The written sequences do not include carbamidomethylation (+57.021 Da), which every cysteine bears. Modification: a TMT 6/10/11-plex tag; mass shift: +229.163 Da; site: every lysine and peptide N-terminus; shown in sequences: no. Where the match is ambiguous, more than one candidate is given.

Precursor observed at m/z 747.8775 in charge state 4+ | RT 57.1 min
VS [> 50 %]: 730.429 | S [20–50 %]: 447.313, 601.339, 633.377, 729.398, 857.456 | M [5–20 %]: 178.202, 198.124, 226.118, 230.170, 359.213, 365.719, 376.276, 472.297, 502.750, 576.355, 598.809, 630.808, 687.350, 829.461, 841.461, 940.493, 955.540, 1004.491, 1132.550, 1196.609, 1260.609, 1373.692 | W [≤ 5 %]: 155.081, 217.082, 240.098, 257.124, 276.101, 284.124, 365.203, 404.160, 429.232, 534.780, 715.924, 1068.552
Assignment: ELEQQM[Oxidation]QQILDDTSEPQPGEAK (confidence 99%)
Mods: oxidation on M6; Order not shown by the fragments: L10-E15, P16-Q17
Fragment ions:
| m/z | ion |
|---|---|
| 155.081 | PG internal |
| 198.124 | PQ-CO internal |
| 217.082 | DT internal |
| 226.118 | PQ internal |
| 230.170 | tag ion |
| 257.124 | QQ internal |
| 276.101 | QM[Oxidation] internal |
| 284.124 | PGE internal |
| 359.213 | b1 |
| 365.719 | y5 2+ |
| 376.276 | y1 |
| 404.160 | QQM[Oxidation] internal |
| 447.313 | y2 |
| 472.297 | b2 |
| 576.355 | y3 |
| 601.339 | b3 |
| 633.377 | y4 |
| 729.398 | b4 |
| 730.429 | y5 |
| 829.461 | a5 |
| 841.461 | y6-NH3 |
| 857.456 | b5 |
| 940.493 | b6-CH4SO |
| 955.540 | y7 |
| 1004.491 | b6 |
| 1068.552 | b7-CH4SO |
| 1132.550 | b7 |
| 1196.609 | b8-CH4SO |
| 1260.609 | b8 |
| 1373.692 | b9 |

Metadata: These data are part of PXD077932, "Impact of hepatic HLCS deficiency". The analysed material came from Mus musculus. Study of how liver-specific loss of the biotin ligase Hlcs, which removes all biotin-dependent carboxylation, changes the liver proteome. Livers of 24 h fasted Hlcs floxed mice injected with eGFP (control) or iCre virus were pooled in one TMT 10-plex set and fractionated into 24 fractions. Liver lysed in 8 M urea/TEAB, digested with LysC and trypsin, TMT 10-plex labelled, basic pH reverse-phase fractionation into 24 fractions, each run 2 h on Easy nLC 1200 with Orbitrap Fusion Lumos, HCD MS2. Conditions of this sample: run type: fraction series; material: liver; genotype: Hlcs floxed; time: 24 h fasted; tmt mix: eGFP-injected control and iCre-injected Hlcs liver knockout; fraction: 9. Enzyme used for proteolysis: trypsin. Spectra were acquired by HCD fragmentation; the instrument was Orbitrap Fusion Lumos.